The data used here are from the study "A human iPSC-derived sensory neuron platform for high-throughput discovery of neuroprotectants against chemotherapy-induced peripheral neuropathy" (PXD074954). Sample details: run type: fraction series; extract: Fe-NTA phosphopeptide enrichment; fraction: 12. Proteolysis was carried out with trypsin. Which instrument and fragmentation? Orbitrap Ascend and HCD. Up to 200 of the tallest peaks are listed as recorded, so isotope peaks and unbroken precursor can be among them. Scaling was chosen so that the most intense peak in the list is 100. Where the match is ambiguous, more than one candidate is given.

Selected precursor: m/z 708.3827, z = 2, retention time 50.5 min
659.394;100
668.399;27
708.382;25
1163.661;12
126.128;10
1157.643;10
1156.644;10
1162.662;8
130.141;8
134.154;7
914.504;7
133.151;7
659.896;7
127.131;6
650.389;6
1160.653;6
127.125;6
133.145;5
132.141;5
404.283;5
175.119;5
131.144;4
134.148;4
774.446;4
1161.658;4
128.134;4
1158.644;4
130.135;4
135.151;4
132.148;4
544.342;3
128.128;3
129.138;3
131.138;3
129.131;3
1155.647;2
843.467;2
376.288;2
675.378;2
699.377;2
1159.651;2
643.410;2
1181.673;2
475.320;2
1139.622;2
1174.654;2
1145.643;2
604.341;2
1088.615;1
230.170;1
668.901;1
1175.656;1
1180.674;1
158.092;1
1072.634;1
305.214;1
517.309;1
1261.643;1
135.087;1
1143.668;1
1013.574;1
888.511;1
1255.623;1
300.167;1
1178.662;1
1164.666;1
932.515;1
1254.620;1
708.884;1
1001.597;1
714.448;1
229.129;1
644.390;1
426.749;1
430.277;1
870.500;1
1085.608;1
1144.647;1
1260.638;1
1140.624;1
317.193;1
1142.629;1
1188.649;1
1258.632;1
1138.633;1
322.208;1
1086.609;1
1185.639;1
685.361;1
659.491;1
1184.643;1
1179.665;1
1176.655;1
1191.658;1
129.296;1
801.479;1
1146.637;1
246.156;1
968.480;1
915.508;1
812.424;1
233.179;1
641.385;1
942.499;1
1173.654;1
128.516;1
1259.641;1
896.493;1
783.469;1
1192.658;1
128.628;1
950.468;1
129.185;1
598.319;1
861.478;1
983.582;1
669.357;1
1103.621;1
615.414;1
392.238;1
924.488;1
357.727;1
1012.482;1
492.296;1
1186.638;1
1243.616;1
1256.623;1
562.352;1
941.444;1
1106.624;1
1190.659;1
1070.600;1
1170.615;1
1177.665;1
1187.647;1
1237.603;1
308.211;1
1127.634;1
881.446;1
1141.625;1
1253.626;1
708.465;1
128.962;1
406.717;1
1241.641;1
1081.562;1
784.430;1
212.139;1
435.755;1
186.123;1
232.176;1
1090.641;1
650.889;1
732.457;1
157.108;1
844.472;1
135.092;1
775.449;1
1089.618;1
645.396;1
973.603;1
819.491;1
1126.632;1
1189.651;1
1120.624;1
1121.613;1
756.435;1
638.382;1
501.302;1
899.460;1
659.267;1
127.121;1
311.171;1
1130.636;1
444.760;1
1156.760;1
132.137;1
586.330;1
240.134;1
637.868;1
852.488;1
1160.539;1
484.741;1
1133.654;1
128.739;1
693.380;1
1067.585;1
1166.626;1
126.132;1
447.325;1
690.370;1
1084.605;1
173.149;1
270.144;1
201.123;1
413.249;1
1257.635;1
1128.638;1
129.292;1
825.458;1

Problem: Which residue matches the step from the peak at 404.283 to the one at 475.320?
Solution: The two peaks differ by 71.037; this matches alanine (A), residue mass 71.037.

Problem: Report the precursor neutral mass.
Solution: Using (m/z − 1.00728) × 2, the mass is 1414.751 Da.

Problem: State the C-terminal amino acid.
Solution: R (arginine).

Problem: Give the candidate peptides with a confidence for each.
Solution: (tmtpro)-VAS(ph)VASSLAAR
Confidence: very strong

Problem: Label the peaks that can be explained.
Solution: {"126.128": "tag reporter", "126.132": "tag reporter", "127.121": "tag reporter", "127.125": "tag reporter", "127.131": "tag reporter", "128.128": "tag reporter", "128.134": "tag reporter", "129.131": "tag reporter", "129.138": "tag reporter", "130.135": "tag reporter", "130.141": "tag reporter", "131.138": "tag reporter", "131.144": "tag reporter", "132.137": "tag reporter", "132.141": "tag reporter", "132.148": "tag reporter", "133.145": "tag reporter", "133.151": "tag reporter", "134.148": "tag reporter", "134.154": "tag reporter", "135.151": "tag reporter", "157.108": "y(1)-H2O+", "158.092": "y(1)-NH3+", "175.119": "y(1)+", "201.123": "SL internal", "229.129": "y(2)-NH3+", "246.156": "y(2)+", "300.167": "y(3)-NH3+", "305.214": "whole tag", "317.193": "y(3)+", "376.288": "a(1)+", "404.283": "b(1)+", "413.249": "y(4)-NH3+", "430.277": "y(4)+", "447.325": "a(2)+", "475.320": "b(2)+", "517.309": "y(5)+", "544.342": "b(3)-H3PO4+", "586.330": "y(6)-H2O+", "604.341": "y(6)+", "643.410": "b(4)-H3PO4+", "659.394": "prec-H3PO4++", "659.896": "prec-H3PO4++ isotope", "675.378": "y(7)+", "699.377": "prec-H2O++", "708.382": "prec++", "708.884": "prec++ isotope", "714.448": "b(5)-H3PO4+", "756.435": "y(8)-H2O+", "774.446": "y(8)+", "775.449": "y(8)+ isotope", "784.430": "a(5)+", "801.479": "b(6)-H3PO4+", "812.424": "b(5)+", "843.467": "y(9)-H3PO4+", "844.472": "y(9)-H3PO4+ isotope", "881.446": "b(6)-H2O+", "888.511": "b(7)-H3PO4+", "899.460": "b(6)+", "914.504": "y(10)-H3PO4+", "915.508": "y(10)-H3PO4+ isotope", "941.444": "y(9)+", "968.480": "b(7)-H2O+", "1001.597": "b(8)-H3PO4+", "1012.482": "y(10)+", "1072.634": "b(9)-H3PO4+", "1081.562": "b(8)-H2O+", "1143.668": "b(10)-H3PO4+", "1170.615": "b(9)+", "1241.641": "b(10)+"}

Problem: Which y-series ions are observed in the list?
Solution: y1, y2, y3, y4, y5, y6, y7, y8, y9 and y10.

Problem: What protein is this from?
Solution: Protocadherin-16 (DCHS1, Q96JQ0), residues 3053 to 3063.

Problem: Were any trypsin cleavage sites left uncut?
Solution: Count: 0.

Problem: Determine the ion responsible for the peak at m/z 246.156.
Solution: The m/z 246.156 peak is y(2)+, meaning the last 2 residues (AR), charge 1+.